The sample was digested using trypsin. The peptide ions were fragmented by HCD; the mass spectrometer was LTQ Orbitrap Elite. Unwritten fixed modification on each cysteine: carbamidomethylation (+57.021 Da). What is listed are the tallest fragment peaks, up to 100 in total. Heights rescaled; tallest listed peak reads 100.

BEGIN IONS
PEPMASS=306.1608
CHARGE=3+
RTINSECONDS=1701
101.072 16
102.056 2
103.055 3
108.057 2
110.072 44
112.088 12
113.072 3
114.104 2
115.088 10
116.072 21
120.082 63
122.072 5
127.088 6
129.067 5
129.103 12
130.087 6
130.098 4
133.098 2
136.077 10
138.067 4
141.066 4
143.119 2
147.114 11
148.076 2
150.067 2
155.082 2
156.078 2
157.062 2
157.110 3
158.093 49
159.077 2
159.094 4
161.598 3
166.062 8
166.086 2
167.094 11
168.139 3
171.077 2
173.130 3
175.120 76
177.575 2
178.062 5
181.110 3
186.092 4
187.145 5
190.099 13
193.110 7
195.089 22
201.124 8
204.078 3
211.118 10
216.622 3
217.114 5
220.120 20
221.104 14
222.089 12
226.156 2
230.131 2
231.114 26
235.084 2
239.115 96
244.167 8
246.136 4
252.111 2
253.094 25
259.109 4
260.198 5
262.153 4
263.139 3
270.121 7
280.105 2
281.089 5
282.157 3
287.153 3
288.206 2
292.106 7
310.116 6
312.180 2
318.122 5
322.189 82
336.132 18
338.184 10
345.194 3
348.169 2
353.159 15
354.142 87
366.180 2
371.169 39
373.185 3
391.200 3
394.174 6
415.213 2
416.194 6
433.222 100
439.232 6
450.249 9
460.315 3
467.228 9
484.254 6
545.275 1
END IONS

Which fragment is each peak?
175.120  y1
322.189  y2
161.598  y2(2+)
450.249  y3
239.115  b2
354.142  b3
177.575  b3(2+)
467.228  b4
157.110  y1-18
158.093  y1-17
433.222  y3-17
217.114  y3-17(2+)
221.104  b2-18
336.132  b3-18
211.118  a2
439.232  a4
253.094  internal HD
366.180  internal HDI
101.072  Q immonium
110.072  H immonium
112.088  R-17 immonium
120.082  F immonium

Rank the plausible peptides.
THDIQFR, 0.98